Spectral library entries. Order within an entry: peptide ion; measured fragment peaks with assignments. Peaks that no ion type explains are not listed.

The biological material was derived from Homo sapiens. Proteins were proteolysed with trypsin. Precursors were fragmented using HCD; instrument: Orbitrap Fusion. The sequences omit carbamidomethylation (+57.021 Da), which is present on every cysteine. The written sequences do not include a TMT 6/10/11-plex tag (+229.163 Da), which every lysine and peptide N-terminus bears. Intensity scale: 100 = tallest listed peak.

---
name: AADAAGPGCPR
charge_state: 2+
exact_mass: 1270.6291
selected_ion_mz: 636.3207
mz_values: [785.370,487.271,686.366,230.170,255.145,629.345,558.310,301.207,273.212,272.172,971.440,643.294,840.439,133.042,569.250,372.243,714.334,900.392,175.118,626.271,315.112,1000.473,586.271,158.091,155.081,415.175,372.132,344.249,883.368,812.439,530.314,157.108,212.102,283.139]
intensity_values: [100.0,80.9,59.8,59.4,54.7,37.8,31.3,29.8,27.1,26.8,23.5,19.9,19.4,17.1,15.6,15.5,14.8,13.9,12.8,12.7,12.6,12.3,11.0,9.6,8.6,8.3,8.3,5.8,3.5,3.3,3.2,3.1,2.7,2.6]
ion: ["y8","b3","b6","cleaved tag","y2-NH3","b5","b4","b1","a1","y2","y10","y6","b8","Imm-C(cam)","y5-NH3","b2","y7","y9","y1","y6-NH3","int(PGC)","b9","y5","y1-NH3","int(GP)","y3-NH3","int(GPGC)","a2","y9-NH3","a8","a4","y1-H2O","int(GPG)","int(AGPG)"]
Match probability: 0.99

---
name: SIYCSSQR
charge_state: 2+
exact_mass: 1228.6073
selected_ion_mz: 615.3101
mz_values: [230.170,175.119,430.286,593.348,317.202,136.075,753.372,800.334,840.410,133.043,913.420,158.092,402.290,289.207,725.383,927.445,286.149,899.452,822.407,606.300,637.272,812.413,477.241,909.429,565.355,303.176,324.100,216.097,620.245,373.180,606.792,248.067]
intensity_values: [100.0,74.5,51.4,44.8,40.5,28.6,27.5,23.2,22.0,19.7,18.1,17.0,16.1,15.8,15.6,13.9,13.4,10.6,10.4,10.2,10.2,9.7,9.4,8.9,8.4,8.1,7.6,7.1,6.9,6.2,4.9,3.1]
ion: ["cleaved tag","y1","b2","b3","b1","Imm-Y","b4","y6","b5","Imm-C(cam)","y7","y1-NH3","a2","a1","a4","b6","y2-NH3","a6","b5-H2O","precursor-H2O^2","y5","a5","y4","b6-H2O","a3","y2","int(YC)","int(SQ)","y5-NH3","y3-NH3","precursor-NH3^2","int(CS)"]
Match probability: 0.99